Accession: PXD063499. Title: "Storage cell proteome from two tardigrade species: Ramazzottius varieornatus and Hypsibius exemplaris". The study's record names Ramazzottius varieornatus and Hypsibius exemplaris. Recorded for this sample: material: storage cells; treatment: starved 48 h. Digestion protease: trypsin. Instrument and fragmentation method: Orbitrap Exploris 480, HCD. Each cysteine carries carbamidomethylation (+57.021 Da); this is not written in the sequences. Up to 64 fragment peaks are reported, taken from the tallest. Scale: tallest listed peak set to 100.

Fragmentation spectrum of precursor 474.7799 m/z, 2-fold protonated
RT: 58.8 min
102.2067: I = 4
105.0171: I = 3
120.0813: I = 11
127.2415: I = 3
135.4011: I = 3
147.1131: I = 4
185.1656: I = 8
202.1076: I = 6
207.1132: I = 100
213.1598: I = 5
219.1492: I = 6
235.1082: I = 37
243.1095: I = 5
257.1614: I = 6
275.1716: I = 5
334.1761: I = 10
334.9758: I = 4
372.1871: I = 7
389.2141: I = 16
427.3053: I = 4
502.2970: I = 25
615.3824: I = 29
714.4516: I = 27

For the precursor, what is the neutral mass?
The m/z less the proton mass (1.00728), all multiplied by 2, is 947.545 Da.

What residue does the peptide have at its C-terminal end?
Lysine, K.

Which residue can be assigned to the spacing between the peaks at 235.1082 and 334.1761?
The separation is 99.0679, consistent with valine (V) at residue mass 99.0684.

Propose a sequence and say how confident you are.
SFVIINQK 99%

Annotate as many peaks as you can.
147.11 y1 | 275.17 y2 | 389.21 y3 | 502.30 y4 | 615.38 y5 | 714.45 y6 | 235.11 b2 | 334.18 b3 | 257.16 y2-H2O | 372.19 y3-NH3 | 207.11 a2 | 185.17 internal-VI-CO | 213.16 internal-VI | 243.11 internal-NQ | 120.08 F immonium